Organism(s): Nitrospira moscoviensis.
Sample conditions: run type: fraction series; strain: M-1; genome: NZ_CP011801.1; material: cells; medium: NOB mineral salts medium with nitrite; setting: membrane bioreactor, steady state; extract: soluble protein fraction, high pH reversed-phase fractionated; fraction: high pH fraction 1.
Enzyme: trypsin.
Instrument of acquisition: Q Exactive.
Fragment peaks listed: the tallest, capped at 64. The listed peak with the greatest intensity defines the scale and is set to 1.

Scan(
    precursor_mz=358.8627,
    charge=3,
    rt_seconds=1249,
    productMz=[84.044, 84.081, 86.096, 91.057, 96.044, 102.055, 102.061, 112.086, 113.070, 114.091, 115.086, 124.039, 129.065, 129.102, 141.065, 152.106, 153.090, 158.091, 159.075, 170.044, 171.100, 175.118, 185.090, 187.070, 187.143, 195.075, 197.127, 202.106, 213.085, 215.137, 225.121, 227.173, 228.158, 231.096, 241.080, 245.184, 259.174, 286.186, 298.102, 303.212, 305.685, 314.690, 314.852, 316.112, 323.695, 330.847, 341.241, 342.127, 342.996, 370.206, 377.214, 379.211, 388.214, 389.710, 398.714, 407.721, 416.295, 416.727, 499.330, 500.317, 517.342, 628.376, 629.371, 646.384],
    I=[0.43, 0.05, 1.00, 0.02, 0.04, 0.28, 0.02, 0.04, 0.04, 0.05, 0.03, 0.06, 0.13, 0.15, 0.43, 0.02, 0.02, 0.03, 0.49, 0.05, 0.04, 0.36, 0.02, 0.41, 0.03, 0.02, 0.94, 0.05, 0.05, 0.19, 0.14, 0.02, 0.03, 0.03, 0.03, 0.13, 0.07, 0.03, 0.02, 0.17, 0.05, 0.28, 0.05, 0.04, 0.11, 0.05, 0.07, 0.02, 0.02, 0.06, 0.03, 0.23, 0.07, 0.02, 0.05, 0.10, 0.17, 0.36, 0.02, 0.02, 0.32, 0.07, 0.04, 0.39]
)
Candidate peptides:
* ELGEETLKR [near certain]
Modified residues: none
Molecular formula: C45H79N13O17
Precursor error: -5.0 ppm
Bond coverage: 7 of 8
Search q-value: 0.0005
Protein: Glutamate synthase [NADPH] large chain (gltB, A0A0K2GHL8)
Residues the ladder does not order: E1-L2
What each peak is: 84.044 = imm. E-H2O, 84.081 = imm. K-NH3, 86.096 = imm. L/I, 102.055 = a1, 112.086 = imm. R-NH3, 158.091 = y1-NH3, 159.075 = int. GE-CO, 175.118 = y1, 187.070 = int. GE, 213.085 = int. ET-H2O, 215.137 = a2, 225.121 = b2-H2O, 231.096 = int. ET, 259.174 = y4^2, 286.186 = y2-NH3, 298.102 = int. GEE-H2O, 303.212 = y2, 314.690 = y5-H2O^2, 316.112 = int. GEE, 323.695 = y5^2, 379.211 = y6-H2O^2, 388.214 = y6^2, 407.721 = y7-H2O^2, 416.295 = y3, 416.727 = y7^2, 499.330 = y4-H2O, 500.317 = y4-NH3, 517.342 = y4, 628.376 = y5-H2O, 646.384 = y5